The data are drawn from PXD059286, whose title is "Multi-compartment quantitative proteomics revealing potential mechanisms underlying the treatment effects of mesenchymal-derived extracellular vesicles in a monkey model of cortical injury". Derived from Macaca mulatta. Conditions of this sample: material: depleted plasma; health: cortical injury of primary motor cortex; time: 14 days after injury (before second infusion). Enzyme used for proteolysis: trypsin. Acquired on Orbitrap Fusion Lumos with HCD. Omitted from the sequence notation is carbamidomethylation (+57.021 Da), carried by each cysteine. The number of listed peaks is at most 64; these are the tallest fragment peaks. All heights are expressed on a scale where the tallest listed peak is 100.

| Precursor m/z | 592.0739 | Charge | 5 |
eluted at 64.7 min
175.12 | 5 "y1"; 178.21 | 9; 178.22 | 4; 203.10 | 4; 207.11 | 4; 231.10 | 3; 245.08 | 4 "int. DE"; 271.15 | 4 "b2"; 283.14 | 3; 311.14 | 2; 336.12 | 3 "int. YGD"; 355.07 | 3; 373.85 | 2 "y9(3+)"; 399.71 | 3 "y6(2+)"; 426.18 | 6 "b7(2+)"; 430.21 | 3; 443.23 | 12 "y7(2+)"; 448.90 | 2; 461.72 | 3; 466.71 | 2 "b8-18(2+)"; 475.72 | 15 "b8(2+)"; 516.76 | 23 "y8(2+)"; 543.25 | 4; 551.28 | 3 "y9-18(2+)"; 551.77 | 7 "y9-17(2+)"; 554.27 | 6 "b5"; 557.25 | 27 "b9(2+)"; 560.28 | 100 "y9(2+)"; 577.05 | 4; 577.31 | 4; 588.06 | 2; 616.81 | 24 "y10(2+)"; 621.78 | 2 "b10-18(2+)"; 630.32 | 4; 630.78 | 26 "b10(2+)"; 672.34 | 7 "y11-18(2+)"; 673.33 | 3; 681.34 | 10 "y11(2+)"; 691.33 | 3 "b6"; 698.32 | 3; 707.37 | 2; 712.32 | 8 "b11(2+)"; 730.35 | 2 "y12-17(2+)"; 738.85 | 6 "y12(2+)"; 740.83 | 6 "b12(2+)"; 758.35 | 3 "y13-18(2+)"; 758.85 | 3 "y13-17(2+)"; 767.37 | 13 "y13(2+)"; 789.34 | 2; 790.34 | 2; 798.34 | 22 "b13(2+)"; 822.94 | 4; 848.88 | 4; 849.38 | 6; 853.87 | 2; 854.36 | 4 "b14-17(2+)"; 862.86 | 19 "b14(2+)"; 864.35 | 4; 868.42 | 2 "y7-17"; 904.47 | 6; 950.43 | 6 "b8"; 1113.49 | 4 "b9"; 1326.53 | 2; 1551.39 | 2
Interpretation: NRPAN[Deamidated]HCVYFYGDEISFSCHGIRR
How sure: 0.55
Other contenders: N[Deamidated]RPANHCVYFYGDEISFSCHGIRR (confidence 0.40)
These differ only in where the modification sits.
Precursor neutral mass: 2955.333 Da